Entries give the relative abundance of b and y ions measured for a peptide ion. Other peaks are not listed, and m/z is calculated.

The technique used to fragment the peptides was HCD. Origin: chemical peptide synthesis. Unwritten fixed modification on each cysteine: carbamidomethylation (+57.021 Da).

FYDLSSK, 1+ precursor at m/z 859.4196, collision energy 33
MZ 426.166 INT 100 = b3
MZ 321.177 INT 53 = y3
MZ 434.261 INT 30 = y4
MZ 549.288 INT 23 = y5
MZ 234.145 INT 22 = y2
MZ 311.139 INT 20 = b2
MZ 147.113 INT 11 = y1
MZ 712.351 INT 7 = y6
MZ 626.282 INT 6 = b5
MZ 539.250 INT 5 = b4
MZ 713.314 INT 1 = b6

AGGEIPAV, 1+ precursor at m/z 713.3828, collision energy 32
MZ 286.176 INT 100 = y3
MZ 315.130 INT 49 = b4
MZ 428.214 INT 8 = b5
MZ 186.087 INT 5 = b3
MZ 189.123 INT 5 = y2
MZ 399.260 INT 5 = y4
MZ 525.267 INT 2 = b6
MZ 596.304 INT 2 = b7
MZ 129.066 INT 1 = b2

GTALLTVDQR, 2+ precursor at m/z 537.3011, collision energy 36
MZ 303.178 INT 100 = y2
MZ 618.321 INT 78 = y5
MZ 731.405 INT 69 = y6
MZ 844.489 INT 19 = y7
MZ 230.114 INT 17 = b3
MZ 517.273 INT 16 = y4
MZ 343.198 INT 11 = b4
MZ 175.119 INT 10 = y1
MZ 915.526 INT 10 = y8
MZ 418.204 INT 9 = y3
MZ 159.076 INT 6 = b2
MZ 456.282 INT 1 = b5

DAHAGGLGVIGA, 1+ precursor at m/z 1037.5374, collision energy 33
MZ 324.130 INT 100 = b3
MZ 679.316 INT 92 = b8
MZ 778.384 INT 71 = b9
MZ 509.210 INT 65 = b6
MZ 395.167 INT 54 = b4
MZ 622.294 INT 46 = b7
MZ 452.189 INT 26 = b5
MZ 891.468 INT 25 = b10
MZ 851.473 INT 11 = y10
MZ 948.490 INT 5 = b11
MZ 260.160 INT 4 = y3
MZ 922.510 INT 3 = y11
MZ 643.377 INT 2 = y8
MZ 714.414 INT 2 = y9

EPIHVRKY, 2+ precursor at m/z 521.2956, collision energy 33
MZ 351.706 INT 100 = y5++
MZ 702.405 INT 90 = y5
MZ 565.346 INT 73 = y4
MZ 430.759 INT 62 = b7++
MZ 456.774 INT 46 = y7++
MZ 466.277 INT 42 = y3
MZ 182.081 INT 38 = y1
MZ 815.489 INT 31 = y6
MZ 408.248 INT 19 = y6++
MZ 310.176 INT 14 = y2
MZ 227.103 INT 5 = b2

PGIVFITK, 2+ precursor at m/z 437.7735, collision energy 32
MZ 777.487 INT 100 = y7
MZ 155.081 INT 71 = b2
MZ 248.160 INT 58 = y2
MZ 607.381 INT 43 = y5
MZ 268.166 INT 42 = b3
MZ 508.313 INT 38 = y4
MZ 514.302 INT 34 = b5
MZ 147.113 INT 32 = y1
MZ 361.245 INT 24 = y3
MZ 720.465 INT 23 = y6
MZ 367.234 INT 22 = b4
MZ 389.247 INT 7 = y7++
MZ 627.386 INT 6 = b6
MZ 728.434 INT 1 = b7